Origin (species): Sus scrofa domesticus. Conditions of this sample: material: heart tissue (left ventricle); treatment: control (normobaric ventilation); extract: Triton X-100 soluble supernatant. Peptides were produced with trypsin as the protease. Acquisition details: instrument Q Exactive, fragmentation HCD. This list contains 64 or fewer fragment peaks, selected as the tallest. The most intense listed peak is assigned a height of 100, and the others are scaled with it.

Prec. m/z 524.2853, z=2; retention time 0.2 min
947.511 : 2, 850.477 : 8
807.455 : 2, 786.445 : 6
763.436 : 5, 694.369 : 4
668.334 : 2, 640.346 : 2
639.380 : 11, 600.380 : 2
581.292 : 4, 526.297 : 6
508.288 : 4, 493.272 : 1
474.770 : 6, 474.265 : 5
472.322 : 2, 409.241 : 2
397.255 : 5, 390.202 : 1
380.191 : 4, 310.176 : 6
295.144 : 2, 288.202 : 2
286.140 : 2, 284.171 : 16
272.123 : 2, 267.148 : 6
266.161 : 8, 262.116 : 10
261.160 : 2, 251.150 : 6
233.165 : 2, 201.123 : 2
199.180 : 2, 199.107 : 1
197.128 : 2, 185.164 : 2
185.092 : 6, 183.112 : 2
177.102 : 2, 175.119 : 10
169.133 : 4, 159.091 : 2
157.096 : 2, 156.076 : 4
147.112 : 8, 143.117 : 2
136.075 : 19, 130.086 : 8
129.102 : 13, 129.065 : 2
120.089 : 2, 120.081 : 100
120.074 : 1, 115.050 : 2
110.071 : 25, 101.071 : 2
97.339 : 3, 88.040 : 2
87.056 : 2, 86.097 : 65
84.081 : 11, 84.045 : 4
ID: GGFFLEIHK
Confidence: near certain, 99%
Mods: none; Mass error: +1.1 ppm; Intensity explained: 72%; Order not shown by the fragments: none
Fragment annotation:
120.081 imm(F)
86.097 imm(L/I)
110.071 imm(H)
284.171 y_2
129.102 y_1-18
84.081 imm(K-17)
639.380 y_5
262.116 b_3
266.161 y_2-18
130.086 y_1-17
147.112 y_1
786.445 y_6
526.297 y_4
251.150 int. IH
267.148 int. FF-28
397.255 y_3
84.045 imm(E-18)
380.191 int. EIH
508.288 y_4-18
87.056 a_2
233.165 int. FL-28
295.144 int. FF
115.050 b_2
261.160 int. FL
493.272 int. LEIH
390.202 int. FLE